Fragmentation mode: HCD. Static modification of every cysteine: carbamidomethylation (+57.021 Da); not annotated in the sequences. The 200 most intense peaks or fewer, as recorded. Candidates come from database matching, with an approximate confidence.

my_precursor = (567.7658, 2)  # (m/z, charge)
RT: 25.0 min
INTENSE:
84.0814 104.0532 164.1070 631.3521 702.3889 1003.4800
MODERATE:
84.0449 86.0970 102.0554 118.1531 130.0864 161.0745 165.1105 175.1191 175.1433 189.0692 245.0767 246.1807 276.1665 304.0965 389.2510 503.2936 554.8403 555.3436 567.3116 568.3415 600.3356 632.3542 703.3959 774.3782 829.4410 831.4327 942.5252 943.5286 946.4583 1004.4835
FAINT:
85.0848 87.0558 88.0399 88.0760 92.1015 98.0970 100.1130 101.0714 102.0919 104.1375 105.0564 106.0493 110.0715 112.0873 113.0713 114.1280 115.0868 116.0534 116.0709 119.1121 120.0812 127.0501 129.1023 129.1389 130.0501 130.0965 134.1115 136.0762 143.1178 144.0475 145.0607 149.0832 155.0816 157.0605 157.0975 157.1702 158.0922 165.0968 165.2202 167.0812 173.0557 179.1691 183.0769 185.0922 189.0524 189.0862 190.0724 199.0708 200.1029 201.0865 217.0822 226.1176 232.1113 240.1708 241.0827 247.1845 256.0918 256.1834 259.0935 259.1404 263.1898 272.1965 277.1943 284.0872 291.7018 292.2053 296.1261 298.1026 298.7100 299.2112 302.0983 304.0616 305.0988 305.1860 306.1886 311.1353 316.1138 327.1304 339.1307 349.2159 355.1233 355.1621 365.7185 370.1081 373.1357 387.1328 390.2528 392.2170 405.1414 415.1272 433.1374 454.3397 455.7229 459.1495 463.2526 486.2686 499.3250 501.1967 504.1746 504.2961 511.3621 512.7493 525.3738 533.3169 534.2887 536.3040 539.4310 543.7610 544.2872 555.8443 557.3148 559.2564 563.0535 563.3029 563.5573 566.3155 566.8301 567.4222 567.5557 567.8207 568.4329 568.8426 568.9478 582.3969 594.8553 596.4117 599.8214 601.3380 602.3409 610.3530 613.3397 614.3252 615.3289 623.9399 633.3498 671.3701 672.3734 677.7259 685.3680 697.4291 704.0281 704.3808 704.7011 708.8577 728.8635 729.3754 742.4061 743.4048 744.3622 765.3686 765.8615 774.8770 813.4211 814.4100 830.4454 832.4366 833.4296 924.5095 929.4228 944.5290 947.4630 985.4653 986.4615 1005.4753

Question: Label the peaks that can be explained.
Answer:
175.1191 → y1
276.1665 → y2
389.2510 → y3
503.2936 → y4
631.3521 → y5
702.3889 → y6
831.4327 → y7
946.4583 → y8
1003.4800 → y9
189.0692 → b2
304.0965 → b3
433.1374 → b4
504.1746 → b5
158.0922 → y1-NH3
259.1404 → y2-NH3
486.2686 → y4-NH3
613.3397 → y5-H2O
614.3252 → y5-NH3
685.3680 → y6-NH3
813.4211 → y7-H2O
814.4100 → y7-NH3
985.4653 → y9-H2O
986.4615 → y9-NH3
415.1272 → b4-H2O
161.0745 → a2
405.1414 → a4
559.2564 → precursor-NH3 2+
145.0607 → int. GD-CO
173.0557 → int. GD
183.0769 → int. EA-H2O
200.1029 → int. AQ
201.0865 → int. EA
217.0822 → int. DE-CO
245.0767 → int. DE
284.0872 → int. GDE-H2O
298.1026 → int. DEA-H2O
302.0983 → int. GDE
316.1138 → int. DEA
373.1357 → int. GDEA
84.0449 → imm. E-H2O
86.0970 → imm. L/I
87.0558 → imm. N
88.0399 → imm. D
101.0714 → imm. Q
102.0554 → imm. E
104.0532 → imm. M
112.0873 → imm. R-NH3
105.0564 → imm. M 13C
190.0724 → b2 13C
305.0988 → b3 13C
390.2528 → y3 13C
504.2961 → y4 13C
615.3289 → y5-NH3 13C
632.3542 → y5 13C
703.3959 → y6 13C
832.4366 → y7 13C
947.4630 → y8 13C
1004.4835 → y9 13C

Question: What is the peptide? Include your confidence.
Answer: MGDEAQNLTR
ID confidence: 99%

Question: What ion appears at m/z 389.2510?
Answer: At m/z 389.2510 the ion is y3, which denotes the last 3 residues (LTR), charge 1+.

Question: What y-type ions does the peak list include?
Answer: y1, y2, y3, y4, y5, y6, y7, y8 and y9.

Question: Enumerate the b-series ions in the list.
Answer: b2, b3, b4 and b5.

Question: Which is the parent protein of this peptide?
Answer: ATP-dependent RNA helicase DDX54 (DDX54, Q8TDD1), residues 716 to 725.